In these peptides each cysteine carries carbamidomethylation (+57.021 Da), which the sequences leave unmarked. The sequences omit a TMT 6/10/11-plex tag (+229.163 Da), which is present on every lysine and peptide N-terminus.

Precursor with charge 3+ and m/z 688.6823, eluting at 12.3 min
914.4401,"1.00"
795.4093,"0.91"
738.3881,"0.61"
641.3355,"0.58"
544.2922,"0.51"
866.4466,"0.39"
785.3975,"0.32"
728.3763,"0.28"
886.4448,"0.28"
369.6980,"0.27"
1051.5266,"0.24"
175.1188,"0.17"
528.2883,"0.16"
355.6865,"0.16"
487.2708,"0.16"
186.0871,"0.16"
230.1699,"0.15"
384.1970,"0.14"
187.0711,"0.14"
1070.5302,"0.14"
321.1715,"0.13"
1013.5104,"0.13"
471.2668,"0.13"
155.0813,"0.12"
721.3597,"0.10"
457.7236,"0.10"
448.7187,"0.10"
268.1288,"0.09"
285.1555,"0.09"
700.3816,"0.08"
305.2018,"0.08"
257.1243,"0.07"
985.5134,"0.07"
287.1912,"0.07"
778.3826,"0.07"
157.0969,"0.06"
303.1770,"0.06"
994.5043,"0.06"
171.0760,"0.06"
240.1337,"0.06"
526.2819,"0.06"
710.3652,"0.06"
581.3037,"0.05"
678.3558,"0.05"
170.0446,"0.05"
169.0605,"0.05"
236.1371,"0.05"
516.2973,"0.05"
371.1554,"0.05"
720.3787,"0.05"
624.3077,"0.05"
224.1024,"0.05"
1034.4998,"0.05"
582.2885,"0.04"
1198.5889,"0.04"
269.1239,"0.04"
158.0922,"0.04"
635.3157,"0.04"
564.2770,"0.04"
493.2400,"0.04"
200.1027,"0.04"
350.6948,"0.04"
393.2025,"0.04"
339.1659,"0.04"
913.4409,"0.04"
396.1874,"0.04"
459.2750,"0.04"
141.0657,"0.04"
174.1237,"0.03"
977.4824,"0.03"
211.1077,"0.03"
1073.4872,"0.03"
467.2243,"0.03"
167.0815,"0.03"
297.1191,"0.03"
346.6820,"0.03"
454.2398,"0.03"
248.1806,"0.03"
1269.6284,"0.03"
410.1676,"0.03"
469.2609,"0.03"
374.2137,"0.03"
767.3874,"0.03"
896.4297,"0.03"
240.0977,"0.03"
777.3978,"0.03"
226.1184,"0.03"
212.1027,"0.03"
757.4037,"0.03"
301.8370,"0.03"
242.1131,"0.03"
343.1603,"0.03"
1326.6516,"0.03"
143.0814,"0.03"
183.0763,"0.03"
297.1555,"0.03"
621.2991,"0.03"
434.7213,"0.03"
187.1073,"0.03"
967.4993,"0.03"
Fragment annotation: 175.1188 (y1 +R); 303.1770 (y3 +GA); 374.2137 (y4 +A); 471.2668 (y5 +P); 236.1371 (y5²⁺); 528.2883 (y6 +G); 321.1715 (y7²⁺ +P[+15.9949]); 738.3881 (y8 +P); 369.6980 (y8²⁺); 795.4093 (y9 +G); 866.4466 (y10 +A); 994.5043 (y11 +Q); 1051.5266 (y12 +G); 287.1912 (b1 +G); 487.2708 (b3 +P[+15.9949]S); 544.2922 (b4 +G); 728.3763 (b6 +PS); 785.3975 (b7 +G); 914.4401 (b8 +E); 1013.5104 (b9 +V); 1070.5302 (b10 +G); 1198.5889 (b11 +Q); 1269.6284 (b12 +A); 1326.6516 (b13 +G); 158.0922 (y1-NH3); 454.2398 (y5-NH3); 624.3077 (y7-NH3); 721.3597 (y8-NH3); 778.3826 (y9-NH3); 977.4824 (y11-NH3); 1034.4998 (y12-NH3); 469.2609 (b3-H2O); 526.2819 (b4-H2O); 710.3652 (b6-H2O); 767.3874 (b7-H2O); 896.4297 (b8-H2O); 459.2750 (a3); 516.2973 (a4); 700.3816 (a6); 757.4037 (a7); 886.4448 (a8); 985.5134 (a9); 143.0814 (internal P[+15.9949]G-CO); 155.0813 (internal GP); 157.0969 (internal VG); 169.0605 (internal GE-H2O); 171.0760 (internal P[+15.9949]G); 186.0871 (internal GQ); 187.0711 (internal GE); 200.1027 (internal QA); 211.1077 (internal PP[+15.9949]); 224.1024 (internal SGP-H2O); 226.1184 (internal AGP); 242.1131 (internal SGP); 257.1243 (internal GQA); 268.1288 (internal GPP[+15.9949]); 285.1555 (internal VGQ); 297.1555 (internal PAGA); 339.1659 (internal AGPP[+15.9949]); 343.1603 (internal GEVG); 371.1554 (internal PSGE); 396.1874 (internal P[+15.9949]GPAG); 467.2243 (internal P[+15.9949]GPAGA); 493.2400 (internal PP[+15.9949]GPAG); 230.1699 (tag ion)
Peptide: GP[+15.9949]SGPSGEVGQAGPP[+15.9949]GPAGAR, 0.75; else another sequence or form, 0.25

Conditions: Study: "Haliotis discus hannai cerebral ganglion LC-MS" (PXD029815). Organism(s): Haliotis discus hannai. The sample: run type: fraction series; material: cerebral ganglion; time of day: 00:00 (group D) and 12:00 (group L) mixed in TMT set. The protein sample was treated with trypsin for digestion. The spectra come from LTQ FT, and fragmentation was by HCD.